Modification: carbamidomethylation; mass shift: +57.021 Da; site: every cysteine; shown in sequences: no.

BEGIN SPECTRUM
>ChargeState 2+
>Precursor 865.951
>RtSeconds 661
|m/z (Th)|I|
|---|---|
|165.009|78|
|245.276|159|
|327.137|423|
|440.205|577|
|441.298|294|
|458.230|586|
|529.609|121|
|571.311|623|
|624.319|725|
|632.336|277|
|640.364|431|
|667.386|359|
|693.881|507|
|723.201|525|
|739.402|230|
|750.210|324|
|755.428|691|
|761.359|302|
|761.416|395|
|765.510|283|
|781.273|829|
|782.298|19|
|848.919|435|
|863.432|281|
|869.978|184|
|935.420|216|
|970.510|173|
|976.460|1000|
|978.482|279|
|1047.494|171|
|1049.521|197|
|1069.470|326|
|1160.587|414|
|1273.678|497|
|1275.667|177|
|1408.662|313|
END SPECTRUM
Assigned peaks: 632.336 -> y5, 976.460 -> y8 +NTE, 1047.494 -> y9 +A, 1160.587 -> y10 +L, 1273.678 -> y11 +I, 693.881 -> y12^2 +I, 458.230 -> b4, 571.311 -> b5 +I, 755.428 -> b7 +LA, 970.510 -> b9 +NT
Likeliest peptide: NETIILANTENTELR
P(correct): 99%
PTMs: none | Monoisotopic mass: 1729.8846 Da | Bonds covered: 7 of 14 | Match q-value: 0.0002 | Protein match: Twinfilin-1 (Twf1, Q91YR1) | Residues: 209-223 | Neutral mass: 1729.887 Da | Order not fixed by the main ion series: N1-T3, N8-T9, N11-R15

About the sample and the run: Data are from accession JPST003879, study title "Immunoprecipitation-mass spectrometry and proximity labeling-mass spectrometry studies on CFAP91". The biological material was derived from Mus musculus. The sample: method: nanoLC-MS/MS, timsTOF Pro. Protease for the digest: trypsin.